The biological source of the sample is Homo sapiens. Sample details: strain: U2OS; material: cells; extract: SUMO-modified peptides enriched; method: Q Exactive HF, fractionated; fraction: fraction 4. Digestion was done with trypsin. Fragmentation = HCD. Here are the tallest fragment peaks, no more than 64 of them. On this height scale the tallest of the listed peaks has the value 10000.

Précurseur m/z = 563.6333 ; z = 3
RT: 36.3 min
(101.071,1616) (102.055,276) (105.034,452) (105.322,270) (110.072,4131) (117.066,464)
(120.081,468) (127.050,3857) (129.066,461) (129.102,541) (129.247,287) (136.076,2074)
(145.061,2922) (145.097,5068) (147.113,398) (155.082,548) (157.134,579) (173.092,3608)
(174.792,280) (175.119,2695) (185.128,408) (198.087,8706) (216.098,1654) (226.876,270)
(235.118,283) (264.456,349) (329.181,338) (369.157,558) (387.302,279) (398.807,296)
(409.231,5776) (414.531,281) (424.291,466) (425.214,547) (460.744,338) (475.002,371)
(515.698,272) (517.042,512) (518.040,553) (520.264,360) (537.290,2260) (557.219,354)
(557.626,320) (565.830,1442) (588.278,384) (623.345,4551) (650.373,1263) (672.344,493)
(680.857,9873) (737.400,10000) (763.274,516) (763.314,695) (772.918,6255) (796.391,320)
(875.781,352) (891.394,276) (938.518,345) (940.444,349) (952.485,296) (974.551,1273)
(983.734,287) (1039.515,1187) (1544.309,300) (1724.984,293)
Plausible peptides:
- (+43.01)-TALDDRPQVLQPHR, probability 0.99
Theoretical neutral mass: 1687.8754 Da; Source protein: Zinc finger and BTB domain-containing protein 21 (ZBTB21, Q9ULJ3); Location: 393-406; Species: Homo sapiens; Neutral mass: 1687.878 Da; Order not fixed by the main ion series: P7-Q8, P12-H13
Matched peaks:
737.400: y12 2+
680.857: y11 2+
198.087: b2-H2O
772.918: y13 2+
409.231: y3
623.345: y10 2+
110.072: Imm-H
145.061: b1
175.119: y1
537.290: y4
216.098: b2
101.071: Imm-Q
565.830: y9 2+
974.551: y8
650.373: y5
1039.515: b9
157.134: internal AL-CO
672.344: y11-NH3 2+
117.066: a1
185.128: internal AL
520.264: b9 2+
940.444: b8
329.181: b3
557.626: prec-H2O 3+
235.118: internal PH